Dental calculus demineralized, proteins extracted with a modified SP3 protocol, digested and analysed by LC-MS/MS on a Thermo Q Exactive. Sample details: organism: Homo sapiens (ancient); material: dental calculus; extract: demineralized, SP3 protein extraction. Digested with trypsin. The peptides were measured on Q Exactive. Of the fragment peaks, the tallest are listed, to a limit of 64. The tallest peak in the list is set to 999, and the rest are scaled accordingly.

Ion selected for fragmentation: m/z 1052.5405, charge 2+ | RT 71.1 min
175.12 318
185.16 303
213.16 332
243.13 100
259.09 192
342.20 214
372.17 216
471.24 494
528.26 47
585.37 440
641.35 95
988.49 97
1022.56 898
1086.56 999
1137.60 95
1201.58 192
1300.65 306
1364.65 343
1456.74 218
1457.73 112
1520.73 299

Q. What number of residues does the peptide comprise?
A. 18 amino acid residues.

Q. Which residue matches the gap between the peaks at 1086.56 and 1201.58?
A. The peaks are 115.02 apart, matching aspartate (D) with residue mass 115.03.

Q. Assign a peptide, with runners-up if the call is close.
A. VIEEIGVYDPM(+15.99)QEPSLIR, 99%

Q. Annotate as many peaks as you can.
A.
175.12,y1
185.16,a2
213.16,b2
243.13,IE internal
259.09,EE internal
342.20,b3
372.17,IEE internal
471.24,b4
585.37,y5
641.35,b6
1022.56,y9-CH4SO
1086.56,y9
1201.58,y10
1300.65,y11-CH4SO
1364.65,y11
1456.74,y13-CH4SO
1520.73,y13